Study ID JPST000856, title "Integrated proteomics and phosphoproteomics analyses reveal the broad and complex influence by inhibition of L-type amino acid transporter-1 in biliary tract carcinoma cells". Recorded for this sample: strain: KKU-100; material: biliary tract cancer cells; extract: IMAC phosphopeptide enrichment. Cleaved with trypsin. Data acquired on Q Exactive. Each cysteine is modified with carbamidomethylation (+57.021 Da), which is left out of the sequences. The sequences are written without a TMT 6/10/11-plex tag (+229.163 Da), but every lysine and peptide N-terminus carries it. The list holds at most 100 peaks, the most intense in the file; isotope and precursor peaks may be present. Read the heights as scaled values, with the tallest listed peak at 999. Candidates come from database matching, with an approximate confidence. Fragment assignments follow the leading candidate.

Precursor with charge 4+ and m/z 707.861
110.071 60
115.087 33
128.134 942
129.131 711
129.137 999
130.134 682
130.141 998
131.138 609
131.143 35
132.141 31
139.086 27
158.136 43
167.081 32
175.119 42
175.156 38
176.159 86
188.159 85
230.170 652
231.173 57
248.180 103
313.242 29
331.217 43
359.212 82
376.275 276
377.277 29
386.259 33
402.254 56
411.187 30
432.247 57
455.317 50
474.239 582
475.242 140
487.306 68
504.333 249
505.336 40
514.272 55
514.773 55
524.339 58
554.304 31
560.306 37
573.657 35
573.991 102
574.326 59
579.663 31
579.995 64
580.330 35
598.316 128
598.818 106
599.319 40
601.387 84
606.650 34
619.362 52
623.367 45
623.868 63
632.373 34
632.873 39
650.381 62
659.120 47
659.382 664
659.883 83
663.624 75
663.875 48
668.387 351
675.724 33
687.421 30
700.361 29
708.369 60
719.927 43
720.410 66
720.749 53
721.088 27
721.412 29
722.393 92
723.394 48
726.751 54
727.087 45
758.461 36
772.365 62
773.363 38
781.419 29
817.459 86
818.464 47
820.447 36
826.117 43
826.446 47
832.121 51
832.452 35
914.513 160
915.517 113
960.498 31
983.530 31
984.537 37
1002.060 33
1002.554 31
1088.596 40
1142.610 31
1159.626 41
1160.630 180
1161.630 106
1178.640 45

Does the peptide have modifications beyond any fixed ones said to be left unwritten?
Yes: phosphorylation on S10 and phosphorylation on S13.

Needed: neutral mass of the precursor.
The m/z less the proton mass (1.00728), all multiplied by 4, is 2827.415 Da.

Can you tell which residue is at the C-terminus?
Residue: lysine (K).

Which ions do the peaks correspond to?
376.28 = y1 | 504.33 = y2 | 619.36 = y3 | 720.41 = y4 | 817.46 = y5 | 914.51 = y6 | 359.21 = b1 | 474.24 = b2 | 772.37 = b6 | 514.27 = b8 2+ | 487.31 = y2-NH3 | 983.53 = y7-H3PO4 | 598.32 = b10-H3PO4 2+ | 331.22 = a1 | 411.19 = internal PPTD | 554.30 = internal PGSGVR | 230.17 = intact tag | 128.13 = reporter | 129.13 = reporter | 129.14 = reporter | 130.13 = reporter | 130.14 = reporter | 131.14 = reporter | 131.14 = reporter | 132.14 = reporter 13C | 231.17 = intact tag 13C | 377.28 = y1 13C | 475.24 = b2 13C | 505.34 = y2 13C | 514.77 = b8 2+ 13C | 598.82 = b10-H3PO4 2+ 13C | 599.32 = b10-H3PO4 2+ 13C2 | 721.41 = y4 13C | 773.36 = b6 13C | 818.46 = y5 13C | 915.52 = y6 13C | 984.54 = y7-H3PO4 13C

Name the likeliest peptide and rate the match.
EDPGSGVRVS[Phospho]PKS[Phospho]PPTDQK (98%)

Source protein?
Uncharacterized protein KIAA1671 (KIAA1671, Q9BY89), residues 1354 to 1372.

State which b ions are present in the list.
b1, b2, b6 and b8.